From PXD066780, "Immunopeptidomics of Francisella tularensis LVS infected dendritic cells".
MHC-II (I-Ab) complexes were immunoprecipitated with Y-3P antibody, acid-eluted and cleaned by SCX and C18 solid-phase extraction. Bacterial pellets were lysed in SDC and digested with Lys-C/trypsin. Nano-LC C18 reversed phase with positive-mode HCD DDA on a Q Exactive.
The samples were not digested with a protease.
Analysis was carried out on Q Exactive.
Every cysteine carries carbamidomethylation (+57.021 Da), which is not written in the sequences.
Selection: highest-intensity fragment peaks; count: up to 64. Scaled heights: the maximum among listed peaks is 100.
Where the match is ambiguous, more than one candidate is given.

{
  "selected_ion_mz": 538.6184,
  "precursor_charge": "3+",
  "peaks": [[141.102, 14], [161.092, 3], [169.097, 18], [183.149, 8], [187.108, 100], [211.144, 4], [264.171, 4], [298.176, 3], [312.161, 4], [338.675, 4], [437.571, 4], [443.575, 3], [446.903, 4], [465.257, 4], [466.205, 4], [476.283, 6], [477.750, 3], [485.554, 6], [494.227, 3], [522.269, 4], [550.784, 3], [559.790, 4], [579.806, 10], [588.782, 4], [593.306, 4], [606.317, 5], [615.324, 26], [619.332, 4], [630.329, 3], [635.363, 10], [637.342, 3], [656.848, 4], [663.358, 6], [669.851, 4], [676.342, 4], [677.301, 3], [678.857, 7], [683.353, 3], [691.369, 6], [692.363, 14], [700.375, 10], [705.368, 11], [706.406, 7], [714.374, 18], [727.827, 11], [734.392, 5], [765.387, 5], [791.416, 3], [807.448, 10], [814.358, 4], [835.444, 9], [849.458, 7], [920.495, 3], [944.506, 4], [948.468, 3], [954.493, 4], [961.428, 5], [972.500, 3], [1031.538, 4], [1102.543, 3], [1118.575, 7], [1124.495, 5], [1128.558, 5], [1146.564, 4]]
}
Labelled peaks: 187.108 y2; 849.458 y8; 920.495 y9; 579.806 y11++; 169.097 b2; 593.306 b6; 765.387 b8; 615.324 b12++; 714.374 b14++; 734.392 y7-H2O; 264.171 b3-H2O; 676.342 b7-H2O; 338.675 b7-H2O++; 606.317 b12-H2O++; 705.368 b14-H2O++; 141.102 a2; 183.149 internal-PI-CO; 211.144 internal-PI; 298.176 internal-PIS; 465.257 internal-PRPN; 522.269 internal-PISSH; 663.358 internal-PRPNPT
Assignment: APISSHTAPRPNPTPA (0.90)
Mods: none; Molecular formula: C70H112N22O22; Error: +0.8 ppm; Backbone bonds with an ion: 7 of 15; From protein: Tyrosine-protein phosphatase non-receptor type 23 (Ptpn23, Q6PB44); Organism: Mus musculus; Residues the ladder does not order: A1-P2, I3-S5, P9-N12, P13-T14, P15-A16